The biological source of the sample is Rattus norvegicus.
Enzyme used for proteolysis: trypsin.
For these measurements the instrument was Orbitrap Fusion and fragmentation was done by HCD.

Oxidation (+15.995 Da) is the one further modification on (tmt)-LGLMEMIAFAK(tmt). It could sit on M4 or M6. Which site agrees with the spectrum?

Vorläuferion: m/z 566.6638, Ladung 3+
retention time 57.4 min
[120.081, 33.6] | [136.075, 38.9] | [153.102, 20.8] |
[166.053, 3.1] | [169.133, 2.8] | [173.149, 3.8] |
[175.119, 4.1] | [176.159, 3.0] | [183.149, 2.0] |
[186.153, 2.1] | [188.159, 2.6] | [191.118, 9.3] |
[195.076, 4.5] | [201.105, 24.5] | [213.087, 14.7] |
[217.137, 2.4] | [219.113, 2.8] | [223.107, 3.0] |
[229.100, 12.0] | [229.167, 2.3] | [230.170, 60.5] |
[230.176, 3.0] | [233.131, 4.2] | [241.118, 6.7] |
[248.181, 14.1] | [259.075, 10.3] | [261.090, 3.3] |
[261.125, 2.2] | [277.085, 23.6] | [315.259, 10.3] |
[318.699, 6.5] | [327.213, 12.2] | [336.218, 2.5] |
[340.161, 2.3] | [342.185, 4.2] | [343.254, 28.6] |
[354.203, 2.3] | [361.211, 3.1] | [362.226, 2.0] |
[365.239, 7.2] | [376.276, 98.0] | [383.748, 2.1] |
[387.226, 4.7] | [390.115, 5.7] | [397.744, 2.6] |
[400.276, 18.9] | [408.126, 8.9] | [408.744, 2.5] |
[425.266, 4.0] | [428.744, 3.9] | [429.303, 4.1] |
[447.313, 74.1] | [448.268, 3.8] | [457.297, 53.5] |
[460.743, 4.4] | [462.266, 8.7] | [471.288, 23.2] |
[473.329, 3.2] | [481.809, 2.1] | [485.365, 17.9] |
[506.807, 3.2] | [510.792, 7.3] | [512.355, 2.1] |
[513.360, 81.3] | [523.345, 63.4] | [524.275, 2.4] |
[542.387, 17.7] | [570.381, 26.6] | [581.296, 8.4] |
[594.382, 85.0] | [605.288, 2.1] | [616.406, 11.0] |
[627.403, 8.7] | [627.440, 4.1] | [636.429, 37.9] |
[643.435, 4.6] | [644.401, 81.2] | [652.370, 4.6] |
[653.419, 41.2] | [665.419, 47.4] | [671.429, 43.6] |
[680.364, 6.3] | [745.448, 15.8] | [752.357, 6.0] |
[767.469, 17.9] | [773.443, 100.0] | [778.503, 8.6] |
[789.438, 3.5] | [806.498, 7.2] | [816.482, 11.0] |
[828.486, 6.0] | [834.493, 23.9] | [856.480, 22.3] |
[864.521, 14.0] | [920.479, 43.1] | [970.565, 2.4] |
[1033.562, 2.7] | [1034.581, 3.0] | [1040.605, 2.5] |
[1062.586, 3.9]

Localization to M6 is in line with b4+ at 644.401 and b5+ at 773.443; localization to M4 is not. (tmt)-LGLMEM(ox)IAFAK(tmt), with M6 as the site.

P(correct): 99%
Fragment annotation:
376.276: y1+
447.313: y2+
594.382: y3+
665.419: y4+
778.503: y5+
343.254: b1+
400.276: b2+
513.360: b3+
644.401: b4+
773.443: b5+
920.479: b6+
1033.562: b7+
429.303: y2-H2O+
856.480: b6-CH4SO+
1040.605: b8-CH4SO+
315.259: a1+
485.365: a3+
616.406: a4+
745.448: a5+
191.118: int(AF-CO)
219.113: int(AF)
233.131: int(M(ox)I-CO)
259.075: int(EM(ox)-H2O)
261.090: int(ME)
261.125: int(M(ox)I)
277.085: int(EM(ox))
390.115: int(MEM(ox)-H2O)
408.126: int(MEM(ox))
120.081: F immonium
230.170: cleaved tag